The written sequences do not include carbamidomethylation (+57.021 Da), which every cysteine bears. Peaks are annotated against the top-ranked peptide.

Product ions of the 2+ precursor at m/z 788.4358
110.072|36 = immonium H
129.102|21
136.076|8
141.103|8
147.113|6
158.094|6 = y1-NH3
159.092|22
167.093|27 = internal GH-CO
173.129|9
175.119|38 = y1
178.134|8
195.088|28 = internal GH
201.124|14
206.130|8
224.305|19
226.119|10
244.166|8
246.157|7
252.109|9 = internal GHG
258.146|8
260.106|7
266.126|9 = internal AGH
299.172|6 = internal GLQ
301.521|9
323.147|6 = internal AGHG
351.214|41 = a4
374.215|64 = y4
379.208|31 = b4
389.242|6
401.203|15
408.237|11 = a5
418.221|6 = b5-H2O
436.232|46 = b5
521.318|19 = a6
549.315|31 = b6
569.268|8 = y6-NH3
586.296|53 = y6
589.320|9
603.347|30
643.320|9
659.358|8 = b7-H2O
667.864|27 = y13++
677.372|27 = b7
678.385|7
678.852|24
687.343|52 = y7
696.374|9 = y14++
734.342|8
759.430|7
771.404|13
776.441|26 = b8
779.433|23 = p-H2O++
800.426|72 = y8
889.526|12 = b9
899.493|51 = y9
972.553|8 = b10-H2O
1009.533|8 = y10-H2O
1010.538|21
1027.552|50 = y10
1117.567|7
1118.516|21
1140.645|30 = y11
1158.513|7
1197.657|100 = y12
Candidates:
1. LAGHGLQVLTPDAAGR (99%)
Modified residues: none
Share of listed intensity explained: 73%
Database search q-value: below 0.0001
Measured neutral mass: 1574.857 Da

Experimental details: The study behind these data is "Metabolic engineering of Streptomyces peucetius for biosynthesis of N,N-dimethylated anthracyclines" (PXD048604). organism=Streptomyces peucetius subsp. caesius. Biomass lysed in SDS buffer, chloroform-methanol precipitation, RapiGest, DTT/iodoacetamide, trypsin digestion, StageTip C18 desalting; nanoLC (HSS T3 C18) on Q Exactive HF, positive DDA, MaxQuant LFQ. Cleavage enzyme: trypsin. Peptides were fragmented with HCD and the spectra were recorded on Q Exactive HF.